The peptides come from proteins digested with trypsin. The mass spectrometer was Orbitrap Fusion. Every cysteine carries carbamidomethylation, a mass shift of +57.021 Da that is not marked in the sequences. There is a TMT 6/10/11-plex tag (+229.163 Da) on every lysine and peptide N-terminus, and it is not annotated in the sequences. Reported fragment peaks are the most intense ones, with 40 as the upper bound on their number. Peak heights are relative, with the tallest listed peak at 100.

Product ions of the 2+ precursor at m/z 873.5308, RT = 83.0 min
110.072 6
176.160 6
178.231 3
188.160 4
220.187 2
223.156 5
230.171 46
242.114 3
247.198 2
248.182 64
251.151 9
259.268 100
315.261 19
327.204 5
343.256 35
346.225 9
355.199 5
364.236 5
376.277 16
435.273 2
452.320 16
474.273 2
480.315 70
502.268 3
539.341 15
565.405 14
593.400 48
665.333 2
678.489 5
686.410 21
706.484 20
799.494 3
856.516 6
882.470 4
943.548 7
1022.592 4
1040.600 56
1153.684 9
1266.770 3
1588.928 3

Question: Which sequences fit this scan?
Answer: LHLIPSGIFYK, probability 90%

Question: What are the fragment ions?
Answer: [(376.277, "y1"), (539.341, "y2"), (686.410, "y3"), (799.494, "y4"), (856.516, "y5"), (943.548, "y6"), (1040.600, "y7"), (1153.684, "y8"), (1266.770, "y9"), (343.256, "b1"), (480.315, "b2"), (593.400, "b3"), (706.484, "b4"), (1022.592, "y7-H2O"), (315.261, "a1"), (452.320, "a2"), (565.405, "a3"), (678.489, "a4"), (223.156, "internal HL-CO"), (242.114, "internal PSG"), (251.151, "internal HL"), (355.199, "internal IPSG"), (364.236, "internal HLI"), (502.268, "internal PSGIF"), (665.333, "internal PSGIFY"), (110.072, "imm(H)"), (230.171, "cleaved tag")]

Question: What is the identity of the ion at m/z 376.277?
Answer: That peak, m/z 376.277, is y1: the last residue (K), charge 1+.

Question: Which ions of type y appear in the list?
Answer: y1, y2, y3, y4, y5, y6, y7, y8 and y9.

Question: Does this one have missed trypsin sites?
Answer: Missed cleavages: none.

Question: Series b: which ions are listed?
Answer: b1, b2, b3 and b4.